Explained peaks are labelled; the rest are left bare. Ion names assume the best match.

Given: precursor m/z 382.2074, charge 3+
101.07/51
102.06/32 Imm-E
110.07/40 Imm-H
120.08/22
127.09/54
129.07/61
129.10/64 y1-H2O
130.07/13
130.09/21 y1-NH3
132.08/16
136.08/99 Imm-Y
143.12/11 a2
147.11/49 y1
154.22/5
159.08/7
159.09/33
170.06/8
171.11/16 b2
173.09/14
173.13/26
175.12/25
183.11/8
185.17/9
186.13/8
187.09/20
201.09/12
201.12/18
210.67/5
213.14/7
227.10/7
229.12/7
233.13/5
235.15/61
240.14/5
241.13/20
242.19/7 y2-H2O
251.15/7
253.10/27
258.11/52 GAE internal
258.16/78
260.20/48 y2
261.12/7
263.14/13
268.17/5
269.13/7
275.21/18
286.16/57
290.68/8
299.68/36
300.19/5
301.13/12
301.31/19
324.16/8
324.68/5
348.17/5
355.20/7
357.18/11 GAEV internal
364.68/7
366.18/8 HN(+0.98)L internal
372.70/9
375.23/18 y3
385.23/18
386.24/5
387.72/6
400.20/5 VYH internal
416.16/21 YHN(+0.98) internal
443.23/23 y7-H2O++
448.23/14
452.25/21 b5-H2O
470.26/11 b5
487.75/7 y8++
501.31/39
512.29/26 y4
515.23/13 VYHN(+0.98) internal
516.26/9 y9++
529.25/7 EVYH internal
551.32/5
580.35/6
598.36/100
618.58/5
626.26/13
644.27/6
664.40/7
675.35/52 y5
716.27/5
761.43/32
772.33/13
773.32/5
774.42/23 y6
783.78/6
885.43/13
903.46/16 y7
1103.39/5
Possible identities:
- IGAEVYHN(+0.98)LK - almost certain
Modifications: deamidation on N8; Monoisotopic mass: 1143.5924 Da; Precursor error: +6.9 ppm; Explained intensity: 38%; Bonds covered: 9 of 9; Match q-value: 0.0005; Source protein: Alpha-enolase (ENO1, P06733); Position in protein: 184-193; Taxon: Homo sapiens; Residues the ladder does not order: none

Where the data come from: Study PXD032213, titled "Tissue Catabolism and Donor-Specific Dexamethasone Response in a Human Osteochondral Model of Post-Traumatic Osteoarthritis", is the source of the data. Sampled organism(s): Homo sapiens. Sample conditions: material: explant culture medium; clinical group: normal (Collins grade 0-1); treatment: mechanical injury + TNF-alpha/IL-6/sIL-6R; dose: 60% strain impact; 25 ng/mL TNF-alpha + 50 ng/mL IL-6 + 250 ng/mL sIL-6R; time: pooled medium days 3-21; medium: low-glucose phenol red-free DMEM. The peptides come from proteins digested with trypsin. Precursors were fragmented using HCD; instrument: Q Exactive HF-X.